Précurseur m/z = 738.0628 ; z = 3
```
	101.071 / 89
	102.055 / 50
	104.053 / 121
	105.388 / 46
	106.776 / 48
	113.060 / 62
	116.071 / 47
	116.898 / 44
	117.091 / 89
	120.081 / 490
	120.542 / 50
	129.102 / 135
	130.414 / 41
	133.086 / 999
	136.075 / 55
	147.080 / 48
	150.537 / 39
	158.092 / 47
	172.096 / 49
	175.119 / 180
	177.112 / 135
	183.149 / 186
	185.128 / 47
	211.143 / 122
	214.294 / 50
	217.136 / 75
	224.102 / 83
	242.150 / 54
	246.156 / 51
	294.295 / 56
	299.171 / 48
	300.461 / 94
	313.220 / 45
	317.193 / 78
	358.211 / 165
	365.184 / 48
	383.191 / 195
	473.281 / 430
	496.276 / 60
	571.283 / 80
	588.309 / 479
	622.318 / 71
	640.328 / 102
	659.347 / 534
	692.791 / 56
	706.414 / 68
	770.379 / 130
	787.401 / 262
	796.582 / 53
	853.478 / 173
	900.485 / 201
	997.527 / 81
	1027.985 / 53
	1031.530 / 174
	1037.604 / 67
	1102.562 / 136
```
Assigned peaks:
- y1 +R, 175.119
- y2 +A, 246.156
- y3 +A, 317.193
- y5 +GV, 473.281
- y6 +N[Deamidated], 588.309
- y7 +A, 659.347
- y8 +Q, 787.401
- y9 +I, 900.485
- y10 +M, 1031.530
- y11 +A, 1102.562
- b7, 640.328
- b10 +PIF, 997.527
- y1-NH3, 158.092
- y6-NH3, 571.283
- y8-NH3, 770.379
- b3-H2O, 224.102
- b7-H2O, 622.318
- int PL-CO, 183.149
- int IA, 185.128
- int PL, 211.143
- int IQ, 242.150
- int GVAA, 299.171
- int PIF, 358.211
- int PLGD, 383.191
- int PLGDI, 496.276
- Imm-Q, 101.071
- Imm-M, 104.053
- Imm-F, 120.081
Best hit: GSPLGDIPIFIAMIQAN[Deamidated]GVAAR (0.99)
PTMs: deamidation on N17 | Elemental formula: C99H162N26O29S | Theoretical neutral mass: 2211.1722 Da | Bond coverage: 12 of 21 | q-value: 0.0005 | From protein: InaD-like protein (Patj, Q63ZW7) | Location: 1729-1750 | Species: Mus musculus | Observed mass: 2211.167 Da

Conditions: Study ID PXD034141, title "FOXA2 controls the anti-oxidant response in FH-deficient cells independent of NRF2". The sample was prepared from Mus musculus. Experimental condition: strain: Fh1fl/fl cell line; material: cells; genotype: wild type (Fh1 floxed); time: 48 hours culture; extract: RIME immunoprecipitation, on-bead tryptic digest. Digestion was done with trypsin. MS instrument: Q Exactive HF | fragmentation: HCD.